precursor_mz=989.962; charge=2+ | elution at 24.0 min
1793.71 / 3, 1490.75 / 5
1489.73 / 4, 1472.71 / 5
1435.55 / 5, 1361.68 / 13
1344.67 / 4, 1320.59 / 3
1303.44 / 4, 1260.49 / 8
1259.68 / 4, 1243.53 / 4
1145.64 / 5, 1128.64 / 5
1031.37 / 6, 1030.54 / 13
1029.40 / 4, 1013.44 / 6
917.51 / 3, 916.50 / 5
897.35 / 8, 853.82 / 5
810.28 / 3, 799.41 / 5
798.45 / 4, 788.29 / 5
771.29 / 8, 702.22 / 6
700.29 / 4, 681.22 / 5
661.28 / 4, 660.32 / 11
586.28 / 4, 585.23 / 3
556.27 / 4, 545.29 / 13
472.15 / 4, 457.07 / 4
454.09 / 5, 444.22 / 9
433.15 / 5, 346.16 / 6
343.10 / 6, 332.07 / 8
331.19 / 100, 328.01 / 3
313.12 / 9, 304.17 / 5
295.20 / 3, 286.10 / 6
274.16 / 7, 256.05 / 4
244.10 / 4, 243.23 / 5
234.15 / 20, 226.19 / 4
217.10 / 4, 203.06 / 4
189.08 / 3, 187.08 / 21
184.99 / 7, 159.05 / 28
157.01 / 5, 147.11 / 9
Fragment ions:
y_3	331.19
a_2	159.05
b_2	187.08
y_2	234.15
y_5	545.29
y_1	147.11
y_4	444.22
y_3-H2O	313.12
b_3	274.16
b_4-H2O	343.10
b_7-H2O	702.22
y_13-NH3	1472.71
y_13 iso1	1490.75
y_13	1489.73
b_5-H2O	472.15
y_2-NH3	217.10
y_11	1259.68
b_12-NH3	1303.44
b_3-H2O	256.05
b_12	1320.59
Assignment: SVSSEETDDNKQNTLPSK
Conf.: very high
Modifications: none; Precursor neutral mass: 1977.909 Da; Order not fixed by the main ion series: S1-V2, S4-E5, E6-T7, D8-Q12

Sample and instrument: Proteins were subjected to digestion with trypsin. The fragments were produced by HCD. The fragment scans are low resolution (about ±0.5 m/z).